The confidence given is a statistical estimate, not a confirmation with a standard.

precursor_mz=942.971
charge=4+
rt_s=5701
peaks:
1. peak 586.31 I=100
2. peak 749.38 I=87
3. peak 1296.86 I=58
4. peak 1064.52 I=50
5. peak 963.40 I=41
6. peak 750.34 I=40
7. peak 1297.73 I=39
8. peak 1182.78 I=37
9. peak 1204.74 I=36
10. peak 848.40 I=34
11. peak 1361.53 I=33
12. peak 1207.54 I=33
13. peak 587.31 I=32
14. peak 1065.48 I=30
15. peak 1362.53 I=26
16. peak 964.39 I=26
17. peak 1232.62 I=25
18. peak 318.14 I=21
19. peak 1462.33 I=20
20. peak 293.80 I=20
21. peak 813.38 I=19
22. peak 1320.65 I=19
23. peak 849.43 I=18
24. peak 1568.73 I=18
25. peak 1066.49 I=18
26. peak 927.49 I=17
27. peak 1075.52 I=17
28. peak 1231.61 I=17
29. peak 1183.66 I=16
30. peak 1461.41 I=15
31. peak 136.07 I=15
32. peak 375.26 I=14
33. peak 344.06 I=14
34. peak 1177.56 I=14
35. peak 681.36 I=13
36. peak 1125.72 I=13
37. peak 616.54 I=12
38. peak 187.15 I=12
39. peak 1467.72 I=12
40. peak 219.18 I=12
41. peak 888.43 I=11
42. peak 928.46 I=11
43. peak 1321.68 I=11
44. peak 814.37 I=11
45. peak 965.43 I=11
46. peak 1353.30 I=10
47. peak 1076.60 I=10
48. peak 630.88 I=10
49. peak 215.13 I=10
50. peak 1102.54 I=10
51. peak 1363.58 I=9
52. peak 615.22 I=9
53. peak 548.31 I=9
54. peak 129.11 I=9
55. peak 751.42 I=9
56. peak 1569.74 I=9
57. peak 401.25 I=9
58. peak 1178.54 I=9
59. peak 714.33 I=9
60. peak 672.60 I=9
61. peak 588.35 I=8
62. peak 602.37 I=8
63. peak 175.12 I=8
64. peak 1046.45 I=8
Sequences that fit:
1. TENNRVVNFEGTPDMIGKFVDVEITDVYPNSLR	99%
Monoisotopic mass: 3767.8465 Da; Bonds covered: 17 of 32; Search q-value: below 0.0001; Neutral mass: 3767.855 Da; Order not fixed by the main ion series: T1-R5, F9-E10, P13-F19, V20-D21, V22-E23, P29-N30, S31-L32
Peaks accounted for: 136.07 (Imm-Y); 175.12 (y1); 293.80 (y5++); 375.26 (y3); 586.31 (y5); 587.31 (y5 M+1); 602.37 (b10++); 615.22 (b5); 630.88 (b11++); 681.36 (b12++); 714.33 (b6); 749.38 (y6); 750.34 (y6 M+1); 813.38 (b7); 814.37 (b7 M+1); 848.40 (y7); 849.43 (y7 M+1); 927.49 (b8); 928.46 (b8 M+1); 963.40 (y8); 964.39 (y8 M+1); 1046.45 (y9-H2O or a9); 1064.52 (y9); 1065.48 (y9 M+1); 1075.52 (b19++); 1177.56 (y10); 1178.54 (y10 M+1); 1182.78 (b21++); 1204.74 (y21++); 1296.86 (b23++); 1353.30 (b24++); 1361.53 (b12); 1362.53 (b12 M+1); 1461.41 (b26++); 1568.73 (y28-H2O++)

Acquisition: Digestion protease: trypsin. Spectra were acquired by HCD fragmentation; the instrument was Orbitrap Fusion. Expect fragment mass errors of up to 0.5 m/z.